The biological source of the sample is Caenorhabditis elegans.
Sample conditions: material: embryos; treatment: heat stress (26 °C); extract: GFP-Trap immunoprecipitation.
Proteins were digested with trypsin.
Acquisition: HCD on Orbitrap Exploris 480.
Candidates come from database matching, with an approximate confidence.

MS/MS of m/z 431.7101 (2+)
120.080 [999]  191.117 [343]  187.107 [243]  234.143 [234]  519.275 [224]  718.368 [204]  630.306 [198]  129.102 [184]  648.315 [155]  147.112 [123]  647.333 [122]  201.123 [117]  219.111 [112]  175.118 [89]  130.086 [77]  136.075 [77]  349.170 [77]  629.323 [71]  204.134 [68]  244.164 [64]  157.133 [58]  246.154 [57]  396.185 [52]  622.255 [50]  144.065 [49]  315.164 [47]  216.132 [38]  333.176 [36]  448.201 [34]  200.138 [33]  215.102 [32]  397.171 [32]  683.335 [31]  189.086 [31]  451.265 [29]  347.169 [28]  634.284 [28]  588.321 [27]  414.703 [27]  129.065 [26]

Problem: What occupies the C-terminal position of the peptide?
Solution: K, that is, lysine.

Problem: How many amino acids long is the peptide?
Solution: A total of 8 residues.

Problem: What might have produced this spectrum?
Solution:
1) DVSIDGEK (confidence 0.95)

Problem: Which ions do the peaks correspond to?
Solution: {"129.102": "y1-H2O", "130.086": "y1-NH3", "147.112": "y1", "187.107": "a2", "215.102": "b2", "315.164": "y3-H2O", "333.176": "y3", "448.201": "y4", "630.306": "y6-H2O", "648.315": "y6"}

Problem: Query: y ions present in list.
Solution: y1, y3, y4 and y6.

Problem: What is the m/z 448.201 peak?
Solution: The peak at m/z 448.201 is y4: the last 4 residues (DGEK), charge 1+.

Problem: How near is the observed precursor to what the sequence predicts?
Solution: Referenced to the computed m/z of 431.7113, the error is -2.7 ppm.

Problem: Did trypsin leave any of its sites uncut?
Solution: It has none.